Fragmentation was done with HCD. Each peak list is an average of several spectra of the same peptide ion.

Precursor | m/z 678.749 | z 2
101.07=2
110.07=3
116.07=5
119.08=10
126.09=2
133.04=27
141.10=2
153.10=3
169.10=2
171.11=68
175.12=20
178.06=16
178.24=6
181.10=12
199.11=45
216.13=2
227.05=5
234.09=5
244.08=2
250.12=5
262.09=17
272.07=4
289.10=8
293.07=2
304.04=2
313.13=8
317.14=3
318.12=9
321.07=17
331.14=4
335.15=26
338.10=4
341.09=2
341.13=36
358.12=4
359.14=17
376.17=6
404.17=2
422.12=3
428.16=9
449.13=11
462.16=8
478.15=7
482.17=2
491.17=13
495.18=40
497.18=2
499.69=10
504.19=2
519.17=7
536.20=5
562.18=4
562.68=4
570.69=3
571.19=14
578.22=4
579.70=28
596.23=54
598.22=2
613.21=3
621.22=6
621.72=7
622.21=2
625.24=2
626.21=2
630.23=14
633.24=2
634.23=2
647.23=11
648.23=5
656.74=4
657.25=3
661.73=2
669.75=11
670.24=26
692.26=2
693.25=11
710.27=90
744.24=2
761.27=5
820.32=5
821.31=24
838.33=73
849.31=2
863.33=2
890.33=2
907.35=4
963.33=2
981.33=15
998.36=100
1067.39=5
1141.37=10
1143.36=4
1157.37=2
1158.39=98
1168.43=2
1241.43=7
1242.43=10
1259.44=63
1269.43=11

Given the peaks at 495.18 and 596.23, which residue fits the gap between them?
Gap of 101.05 observed, consistent with residue mass 101.05 for threonine (T).

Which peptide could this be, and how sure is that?
PTC[Carbamidomethyl]C[Carbamidomethyl]QNTC[Carbamidomethyl]C[Carbamidomethyl]R, probability 99%

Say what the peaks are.
998.36 = y7, 1158.39 = y8, 710.27 = y5, 838.33 = y6, 171.11 = a2, 1259.44 = y9, 596.23 = y4, 199.11 = b2, 495.18 = y3, 341.13 = b3-H2O, 579.70 = y8^2, 133.04 = imm. C(cam), 335.15 = y2, 670.24 = precursor-NH3^2, 821.31 = y6-NH3, 175.12 = y1, 359.14 = b3, 262.09 = int TC[Carbamidomethyl], 321.07 = int C[Carbamidomethyl]C[Carbamidomethyl], 981.33 = y7-NH3, 630.23 = y9^2, 571.19 = y8-NH3^2, 491.17 = y7-NH3^2, 181.10 = b2-H2O, 449.13 = int C[Carbamidomethyl]C[Carbamidomethyl]Q, 669.75 = precursor-H2O^2, 693.25 = y5-NH3, 647.23 = b5, 499.69 = y7^2, 1141.37 = y8-NH3, 1242.43 = y9-H2O 13C, 318.12 = y2-NH3, 289.10 = int C[Carbamidomethyl]Q, 1241.43 = y9-H2O, 519.17 = b4, 621.72 = y9-NH3^2, 478.15 = y3-NH3, 621.22 = y9-H2O^2, 648.23 = b5 13C, 761.27 = b6, 234.09 = int TC[Carbamidomethyl]-CO, 820.32 = y6-H2O, 578.22 = y4-H2O, 331.14 = a3, 317.14 = y2-H2O, 422.12 = int TC[Carbamidomethyl]C[Carbamidomethyl], 570.69 = y8-H2O^2, 293.07 = int C[Carbamidomethyl]C[Carbamidomethyl]-CO, 744.24 = b6-NH3, 692.26 = y5-H2O, 504.19 = int C[Carbamidomethyl]QNT, 622.21 = y9-NH3^2 13C, 101.07 = imm. Q, 244.08 = int TC[Carbamidomethyl]-H2O